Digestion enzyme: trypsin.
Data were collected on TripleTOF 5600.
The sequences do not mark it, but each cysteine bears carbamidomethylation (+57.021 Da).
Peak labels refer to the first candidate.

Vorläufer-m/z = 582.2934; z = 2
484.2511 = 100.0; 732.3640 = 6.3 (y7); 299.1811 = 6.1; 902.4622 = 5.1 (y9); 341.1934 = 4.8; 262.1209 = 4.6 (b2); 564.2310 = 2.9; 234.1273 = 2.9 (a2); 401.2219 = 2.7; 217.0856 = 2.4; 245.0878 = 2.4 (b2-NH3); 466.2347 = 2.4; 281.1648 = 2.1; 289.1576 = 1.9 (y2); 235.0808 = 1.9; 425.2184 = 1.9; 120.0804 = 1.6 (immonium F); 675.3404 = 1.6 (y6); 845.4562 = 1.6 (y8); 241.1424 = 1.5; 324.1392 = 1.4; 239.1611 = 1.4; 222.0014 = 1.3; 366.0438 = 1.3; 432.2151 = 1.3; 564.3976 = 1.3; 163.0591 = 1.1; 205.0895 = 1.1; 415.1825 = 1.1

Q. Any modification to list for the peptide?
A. No, there is none to report.

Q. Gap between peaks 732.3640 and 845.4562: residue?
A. Delta = 113.0922; match: leucine or isoleucine (L/I) (residue mass 113.0841).

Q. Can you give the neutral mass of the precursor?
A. Applying (m/z − 1.00728) × 2 yields 1162.572 Da.

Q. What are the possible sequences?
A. NFGLGSAIDNR (confidence 0.99)

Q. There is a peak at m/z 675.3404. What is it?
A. m/z: 675.3404 | Ion: y6 | Description: the last 6 residues (SAIDNR), charge 1+

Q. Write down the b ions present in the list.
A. b2.

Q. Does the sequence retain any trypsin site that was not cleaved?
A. No site was missed.